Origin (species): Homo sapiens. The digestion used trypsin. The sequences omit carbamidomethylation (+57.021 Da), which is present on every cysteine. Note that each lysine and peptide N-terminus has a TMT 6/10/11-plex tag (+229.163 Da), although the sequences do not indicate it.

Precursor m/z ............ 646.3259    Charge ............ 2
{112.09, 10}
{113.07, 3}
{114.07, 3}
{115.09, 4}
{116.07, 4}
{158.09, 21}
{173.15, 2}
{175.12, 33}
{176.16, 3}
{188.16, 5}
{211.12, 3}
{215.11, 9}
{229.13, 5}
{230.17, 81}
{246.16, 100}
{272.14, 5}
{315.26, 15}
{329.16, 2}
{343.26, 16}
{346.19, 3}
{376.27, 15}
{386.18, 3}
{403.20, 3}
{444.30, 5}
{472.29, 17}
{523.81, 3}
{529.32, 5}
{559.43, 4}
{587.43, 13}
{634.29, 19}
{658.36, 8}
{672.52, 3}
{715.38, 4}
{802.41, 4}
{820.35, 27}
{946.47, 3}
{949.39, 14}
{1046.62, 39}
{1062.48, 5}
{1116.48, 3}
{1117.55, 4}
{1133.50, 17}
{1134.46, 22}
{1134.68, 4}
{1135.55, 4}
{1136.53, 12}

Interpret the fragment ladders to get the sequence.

For the precursor at m/z 646.3259 in charge state 2+, the neutral mass is 1290.637 Da.

Start at 19.018 (water plus a proton) and follow the y series from the C-terminus:
y1 175.12: +156.10 = R
y(n) 346.19: +171.07 = tentatively G + N, order unknown
y(n) 403.20: +57.01 = G
y(n) 634.29: +231.09 = a gap, not read here
y(n) 820.35: +186.06 = tentatively W, or A + D, or E + G, order unknown
y(n) 949.39: +129.04 = E
Mass difference, last y ion to MH+: 342.25 = L/I with the terminal +229.16

Starting from a proton (1.007), the b series reads from the N-terminus:
b1 343.26: +342.25 = L/I with the terminal +229.16
b2 472.29: +129.03 = E
b3 529.32: +57.03 = G
b4 658.36: +129.04 = E
b5 715.38: +57.02 = G
b6 802.41: +87.03 = S
b8 946.47: +144.06 = tentatively G + S, order unknown
b(n) 1117.55: +171.08 = tentatively G + N, order unknown
From the last b ion to the whole peptide (MH+ - H2O): 156.08 = R

b 802.41 plus y 403.20 differs from the neutral mass plus two protons by 87.04 = S

What the steps support is LEGEGSSG<gap 171.08>R; they leave the rest open. Leu and Ile weigh the same, so both are written L.

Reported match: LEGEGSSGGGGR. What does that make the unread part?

GGG weighs 171.064, for the gap of 171.08.
Calculated mass 1290.637 Da; observed 1290.637 Da.

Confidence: 0.99
Peaks accounted for:
| m/z | ion |
|---|---|
| 112.09 | immonium R-NH3 |
| 158.09 | y1-NH3 |
| 175.12 | y1 |
| 215.11 | y2-NH3 |
| 230.17 | cleaved tag |
| 272.14 | y3-NH3 |
| 315.26 | a1 |
| 329.16 | y4-NH3 |
| 343.26 | b1 |
| 346.19 | y4 |
| 386.18 | y5-NH3 |
| 403.20 | y5 |
| 444.30 | a2 |
| 472.29 | b2 |
| 529.32 | b3 |
| 634.29 | y8 |
| 658.36 | b4 |
| 715.38 | b5 |
| 802.41 | b6 |
| 820.35 | y10 |
| 946.47 | b8 |
| 949.39 | y11 |
| 1117.55 | b11 |